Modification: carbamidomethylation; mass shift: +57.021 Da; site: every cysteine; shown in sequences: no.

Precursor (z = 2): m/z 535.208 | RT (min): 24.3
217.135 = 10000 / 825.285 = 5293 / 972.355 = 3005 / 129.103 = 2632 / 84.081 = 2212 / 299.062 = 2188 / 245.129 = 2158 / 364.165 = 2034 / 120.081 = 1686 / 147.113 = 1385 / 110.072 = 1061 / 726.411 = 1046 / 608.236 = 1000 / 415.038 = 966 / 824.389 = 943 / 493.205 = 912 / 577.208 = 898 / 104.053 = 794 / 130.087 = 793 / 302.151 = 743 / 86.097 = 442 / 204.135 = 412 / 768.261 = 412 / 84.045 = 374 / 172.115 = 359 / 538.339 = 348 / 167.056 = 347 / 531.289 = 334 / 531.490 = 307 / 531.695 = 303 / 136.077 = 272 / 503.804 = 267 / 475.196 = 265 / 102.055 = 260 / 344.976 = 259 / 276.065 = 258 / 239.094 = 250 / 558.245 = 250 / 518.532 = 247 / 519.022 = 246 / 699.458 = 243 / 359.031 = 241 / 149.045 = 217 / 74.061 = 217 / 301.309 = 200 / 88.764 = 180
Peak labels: 147.113 (y1), 204.135 (y2), 364.165 (y3), 493.205 (y4), 608.236 (y5), 768.261 (y6), 825.285 (y7), 972.355 (y8), 245.129 (b2), 302.151 (b3), 577.208 (b5), 129.103 (y1-H2O), 130.087 (y1-NH3), 475.196 (y4-H2O), 217.135 (a2), 276.065 (internal CD), 84.045 (immonium E-H2O), 84.081 (immonium K-NH3), 102.055 (immonium E), 120.081 (immonium F)
Sequences that fit:
1. PFGCDECGK (prob. 85%)
2. something unlisted (prob. 15%)
Calculated monoisotopic mass: 1068.4005 Da
Explained intensity: 75%
Observed mass: 1068.401 Da
Order taken from the database: none

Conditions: The sample derives from Homo sapiens. Sample details: strain: U2OS; treatment: hydroxyurea; time: 2 h; extract: His10-SUMO-2 conjugate purification (denaturing). The protease here was trypsin. The method of fragmentation was HCD.